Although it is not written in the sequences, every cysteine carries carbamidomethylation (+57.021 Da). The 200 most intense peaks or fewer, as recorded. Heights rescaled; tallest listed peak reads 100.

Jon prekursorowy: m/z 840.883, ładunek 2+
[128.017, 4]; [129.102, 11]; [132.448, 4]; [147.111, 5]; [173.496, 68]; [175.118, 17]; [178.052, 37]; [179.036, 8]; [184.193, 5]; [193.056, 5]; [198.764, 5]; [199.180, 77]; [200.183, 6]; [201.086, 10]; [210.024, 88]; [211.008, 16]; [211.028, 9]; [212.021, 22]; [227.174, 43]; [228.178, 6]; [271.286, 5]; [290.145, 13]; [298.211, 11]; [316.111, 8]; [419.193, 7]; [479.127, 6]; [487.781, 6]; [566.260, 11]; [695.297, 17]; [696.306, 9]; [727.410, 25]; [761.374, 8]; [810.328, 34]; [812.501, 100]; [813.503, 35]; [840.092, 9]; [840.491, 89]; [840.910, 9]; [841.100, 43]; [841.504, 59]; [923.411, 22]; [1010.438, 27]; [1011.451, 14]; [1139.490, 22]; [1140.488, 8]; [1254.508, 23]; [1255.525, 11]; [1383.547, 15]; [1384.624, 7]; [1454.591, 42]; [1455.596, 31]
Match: LIAEDESLDEFEDR, probability 99%
Modified residues: none
Calculated mass: 1679.7526 Da
Explained intensity: 39%
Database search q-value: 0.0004
From protein: Interferon-induced protein with tetratricopeptide repeats 2 (Ifit2, Q64112)
Location: 24-37
Organism: Mus musculus
Termini: one end was not made by the enzyme
Residues whose order the peaks leave open: none
Peaks accounted for: 175.118 -> y1, 199.180 -> a2, 200.183 -> a2 isotope, 201.086 -> int(AE), 227.174 -> b2, 228.178 -> b2 isotope, 290.145 -> y2, 298.211 -> b3, 316.111 -> int(AED), 419.193 -> y3, 566.260 -> y4, 695.297 -> y5, 696.306 -> y5 isotope, 810.328 -> y6, 923.411 -> y7, 1010.438 -> y8, 1139.490 -> y9, 1140.488 -> y9 isotope, 1254.508 -> y10, 1383.547 -> y11, 1454.591 -> y12, 1455.596 -> y12 isotope

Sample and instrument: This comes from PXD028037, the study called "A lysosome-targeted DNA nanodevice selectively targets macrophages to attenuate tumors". Organism: Mus musculus. The digesting enzyme was trypsin. Data were collected with HCD fragmentation on Orbitrap Fusion Lumos.